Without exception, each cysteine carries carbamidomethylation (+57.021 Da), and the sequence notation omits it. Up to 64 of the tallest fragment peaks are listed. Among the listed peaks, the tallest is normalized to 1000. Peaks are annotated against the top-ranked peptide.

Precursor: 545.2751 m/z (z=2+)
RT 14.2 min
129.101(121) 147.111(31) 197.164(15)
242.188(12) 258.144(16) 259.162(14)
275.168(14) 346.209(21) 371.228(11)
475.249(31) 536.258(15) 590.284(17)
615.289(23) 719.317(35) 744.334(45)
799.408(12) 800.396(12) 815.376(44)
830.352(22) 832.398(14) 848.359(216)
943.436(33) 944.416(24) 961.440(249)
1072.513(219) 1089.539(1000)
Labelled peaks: 147.111 is y1+ +K, 275.168 is y2+ +Q, 346.209 is y3+ +A, 475.249 is y4+ +E, 590.284 is y5+ +D, 719.317 is y6+ +E, 848.359 is y7+ +E, 961.440 is y8+ +L, 242.188 is b2+ +KL, 371.228 is b3+ +E, 615.289 is b5+ +ED, 744.334 is b6+ +E, 815.376 is b7+ +A, 943.436 is b8+ +Q, 129.101 is y1-H2O+, 258.144 is y2-NH3+, 830.352 is y7-H2O+, 944.416 is y8-NH3+, 1089.539 is parent+
Proposed peptide: KLEEDEAQK, firm, 99%
Chemical formula: C45H76N12O19 | Monoisotopic mass: 1088.5350 Da | Precursor mass error: +0.6 ppm | Matched intensity: 87% | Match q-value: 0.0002 | Stretches of unproven order: none

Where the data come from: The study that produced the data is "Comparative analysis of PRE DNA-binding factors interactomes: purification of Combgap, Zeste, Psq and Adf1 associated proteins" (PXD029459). The sample comes from Drosophila melanogaster. Sample conditions: strain: S2 cells; material: nuclear extract; extract: immunoprecipitation eluate. The proteins had been digested by trypsin. The data come from Orbitrap Fusion Lumos.